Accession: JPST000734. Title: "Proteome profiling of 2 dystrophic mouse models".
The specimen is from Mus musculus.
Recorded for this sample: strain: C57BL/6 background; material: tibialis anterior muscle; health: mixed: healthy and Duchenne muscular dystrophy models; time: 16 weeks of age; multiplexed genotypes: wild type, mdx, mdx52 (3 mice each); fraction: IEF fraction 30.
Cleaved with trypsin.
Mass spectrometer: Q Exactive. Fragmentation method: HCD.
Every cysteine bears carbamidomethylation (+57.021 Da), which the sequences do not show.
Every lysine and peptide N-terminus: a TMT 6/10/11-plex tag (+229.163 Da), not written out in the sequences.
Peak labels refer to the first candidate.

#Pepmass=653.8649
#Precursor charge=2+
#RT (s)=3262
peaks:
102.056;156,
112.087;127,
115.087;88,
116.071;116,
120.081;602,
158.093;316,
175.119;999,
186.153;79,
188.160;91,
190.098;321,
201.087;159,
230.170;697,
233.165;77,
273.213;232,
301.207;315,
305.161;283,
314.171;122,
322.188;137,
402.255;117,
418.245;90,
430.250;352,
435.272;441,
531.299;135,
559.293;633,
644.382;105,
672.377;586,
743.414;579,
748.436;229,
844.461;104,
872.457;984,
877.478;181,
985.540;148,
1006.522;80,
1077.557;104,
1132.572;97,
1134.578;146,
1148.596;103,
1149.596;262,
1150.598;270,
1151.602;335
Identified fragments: 175.12 -> y_1 +R | 322.19 -> y_2 +F | 435.27 -> y_3 +I | 748.44 -> y_6 +LAE | 877.48 -> y_7 +E | 1006.52 -> y_8 +E | 301.21 -> b_1 +A | 430.25 -> b_2 +E | 559.29 -> b_3 +E | 672.38 -> b_4 +L | 743.41 -> b_5 +A | 872.46 -> b_6 +E | 985.54 -> b_7 +I | 158.09 -> y_1-NH3 | 305.16 -> y_2-NH3 | 418.25 -> y_3-NH3 | 273.21 -> a_1 | 402.26 -> a_2 | 531.30 -> a_3 | 644.38 -> a_4 | 844.46 -> a_6 | 201.09 -> int(AE) | 314.17 -> int(ELA) | 102.06 -> immonium E | 112.09 -> immonium R-NH3 | 120.08 -> immonium F | 230.17 -> tag ion
What it could be:
* AEELAEIFR - 99%
Modifications: only the fixed ones | Chemical formula: C56[13C]4H96N13[15N]O18 | Bond coverage: 8 of 8 | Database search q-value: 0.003 | From protein: Troponin C, skeletal muscle (Tnnc2, P20801)